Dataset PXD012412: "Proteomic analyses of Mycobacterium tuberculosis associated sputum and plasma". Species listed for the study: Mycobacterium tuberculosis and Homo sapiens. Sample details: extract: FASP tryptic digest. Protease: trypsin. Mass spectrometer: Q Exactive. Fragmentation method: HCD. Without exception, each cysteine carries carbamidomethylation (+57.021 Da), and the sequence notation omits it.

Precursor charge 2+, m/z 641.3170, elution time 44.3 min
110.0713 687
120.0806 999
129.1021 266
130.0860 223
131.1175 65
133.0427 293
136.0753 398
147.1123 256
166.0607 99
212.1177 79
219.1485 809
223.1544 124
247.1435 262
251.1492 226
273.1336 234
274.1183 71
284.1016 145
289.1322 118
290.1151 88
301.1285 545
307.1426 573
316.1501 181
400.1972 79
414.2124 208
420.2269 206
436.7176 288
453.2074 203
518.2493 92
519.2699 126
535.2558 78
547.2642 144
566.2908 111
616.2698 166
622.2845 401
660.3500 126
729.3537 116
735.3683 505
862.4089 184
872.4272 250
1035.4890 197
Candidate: FVYHLSDLCK
Reliability: very strong
Other candidates: none
Precursor mass error: -2.3 ppm | Explained intensity: 92% | Backbone bonds with an ion: 8 of 9 | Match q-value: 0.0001 | Protein match: Immunoglobulin J chain (JCHAIN, P01591) | Position in protein: 83-92 | Residues whose order the peaks leave open: F1-V2
Labelled peaks: y(1) = 147.11, y(2) = 307.14, y(3) = 420.23, y(4) = 535.26, y(5) = 622.28, y(6) = 735.37, y(7) = 872.43, y(7)²⁺ = 436.72, y(8) = 1035.49, y(8)²⁺ = 518.25, b(2) = 247.14, b(4) = 547.26, b(5) = 660.35, b(7) = 862.41, y(1)-H2O = 129.10, y(1)-NH3 = 130.09, y(2)-H2O = 289.13, y(2)-NH3 = 290.12, a(2) = 219.15, a(4) = 519.27, int HL-CO = 223.15, int HL = 251.15, int YH-CO = 273.13, int YH = 301.13, int LSD = 316.15, int VYH = 400.20, int YHL = 414.21, int HLSD = 453.21, imm. H = 110.07, imm. F = 120.08, imm. C(cam) = 133.04, imm. Y = 136.08